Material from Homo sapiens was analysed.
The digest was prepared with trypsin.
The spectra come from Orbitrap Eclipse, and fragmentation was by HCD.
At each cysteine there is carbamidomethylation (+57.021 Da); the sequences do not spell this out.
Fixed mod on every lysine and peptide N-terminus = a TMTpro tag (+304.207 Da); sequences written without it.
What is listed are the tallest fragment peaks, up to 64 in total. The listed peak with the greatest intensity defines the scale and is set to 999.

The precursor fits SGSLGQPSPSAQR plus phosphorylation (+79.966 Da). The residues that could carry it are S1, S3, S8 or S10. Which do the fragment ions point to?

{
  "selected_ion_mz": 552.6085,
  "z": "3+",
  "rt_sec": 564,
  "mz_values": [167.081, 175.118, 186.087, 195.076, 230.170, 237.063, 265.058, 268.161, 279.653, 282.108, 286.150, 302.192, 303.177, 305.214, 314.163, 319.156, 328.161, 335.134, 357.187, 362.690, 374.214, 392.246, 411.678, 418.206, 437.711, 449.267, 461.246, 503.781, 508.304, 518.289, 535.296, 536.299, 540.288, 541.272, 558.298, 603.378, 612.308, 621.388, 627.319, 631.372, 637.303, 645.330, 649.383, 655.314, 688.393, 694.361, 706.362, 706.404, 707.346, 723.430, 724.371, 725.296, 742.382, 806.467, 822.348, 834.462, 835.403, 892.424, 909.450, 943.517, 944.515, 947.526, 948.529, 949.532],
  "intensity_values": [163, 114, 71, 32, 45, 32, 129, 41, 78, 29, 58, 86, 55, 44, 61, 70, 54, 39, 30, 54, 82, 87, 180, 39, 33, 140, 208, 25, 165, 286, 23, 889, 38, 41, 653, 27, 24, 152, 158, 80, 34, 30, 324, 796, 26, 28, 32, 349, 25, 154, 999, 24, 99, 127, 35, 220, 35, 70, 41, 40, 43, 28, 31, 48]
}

There is a fit between y5 2+ at 279.653, y4 at 461.246 and y5 at 558.298 and S8, and none between y5 2+ at 279.653, y4 at 461.246 and y5 at 558.298 and S10. b3 at 536.299, b4 at 649.383 and b5 at 706.404 will fit S8 but will not fit S3. Compatible with b3 at 536.299, b4 at 649.383 and b5 at 706.404: S8. Not compatible: S1. The modification resides on S8; written in full, SGSLGQPS(ph)PSAQR.

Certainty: 0.99
Peaks accounted for: y1 at 175.118, int GQ at 186.087, int PS(ph)-CO at 237.063, int PS(ph) at 265.058, y5 2+ at 279.653, y2-NH3 at 286.150, y2 at 303.177, cleaved tag at 305.214, y6-H3PO4 2+ at 314.163, y3-NH3 at 357.187, y7-H3PO4 2+ at 362.690, y3 at 374.214, b1 at 392.246, y7 2+ at 411.678, b2 at 449.267, y4 at 461.246, a3 at 508.304, b3-H2O at 518.289, b3 at 536.299, y5-H2O at 540.288, y5-NH3 at 541.272, y5 at 558.298, a4 at 621.388, y6-H3PO4 at 627.319, b4-H2O at 631.372, b4 at 649.383, b5-H2O at 688.393, b5 at 706.404, y7-H3PO4 at 724.371, y6 at 725.296, a6 at 806.467, y7 at 822.348, b6 at 834.462, y9-H3PO4 at 909.450